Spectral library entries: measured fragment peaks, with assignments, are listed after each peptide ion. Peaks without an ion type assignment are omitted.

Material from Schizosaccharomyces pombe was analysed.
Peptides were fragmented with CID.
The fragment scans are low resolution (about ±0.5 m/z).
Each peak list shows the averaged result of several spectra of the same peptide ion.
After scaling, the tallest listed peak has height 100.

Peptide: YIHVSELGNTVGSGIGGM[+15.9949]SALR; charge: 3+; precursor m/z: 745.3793
707.40 <100> (y7)
1021.60 <48> (y11)
650.40 <34> (y6)
708.40 <27> (y7+i)
784.20 <27> (b16-H2O²⁺)
1030.70 <26> (b21²⁺)
755.60 <24> (b15-H2O²⁺)
974.20 <22> (b20²⁺)
699.10 <18> (b14-H2O²⁺)
1022.50 <18> (y11+i)
793.10 <17> (b16²⁺)
598.60 <17> (b11-H2O²⁺)
764.60 <17> (b15²⁺)
877.40 <15> (y9)
820.40 <14> (y8)
670.50 <10> (b13-H2O²⁺)
651.40 <9> (y6+i)
446.40 <8> (y4)
593.40 <8> (y5)
895.10 <8> (b18²⁺)
607.50 <8> (b11²⁺)
511.50 <8> (y11²⁺)
679.50 <7> (b13²⁺)
288.30 <7> (y2)
1213.60 <6> (b11)
938.50 <6> (b19²⁺)
878.50 <5> (y9+i)
Probability: 99%

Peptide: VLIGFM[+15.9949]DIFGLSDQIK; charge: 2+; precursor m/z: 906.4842
800.70 <100> (y14²⁺)
590.40 <87> (y5)
760.40 <85> (y7)
1222.60 <48> (b11)
1486.60 <42> (y13)
1052.50 <28> (b9)
887.50 <27> (b8-H2O)
1135.50 <26> (y10)
1223.70 <26> (b11+i)
503.40 <26> (y4)
1282.40 <25> (y11)
1109.40 <23> (b10)
761.50 <22> (y7+i)
1020.40 <21> (y9)
703.40 <20> (y6)
1487.60 <18> (y13+i)
1665.90 <17> (b15)
591.30 <17> (y5+i)
1424.60 <16> (b13)
1309.60 <15> (b12)
1283.50 <13> (y11+i)
774.40 <12> (b7-H2O)
1429.60 <12> (y12)
1552.80 <11> (b14)
743.90 <11> (y13²⁺)
1110.40 <10> (b10+i)
1647.80 <9> (b15-H2O)
677.40 <8> (b6)
Probability: 99%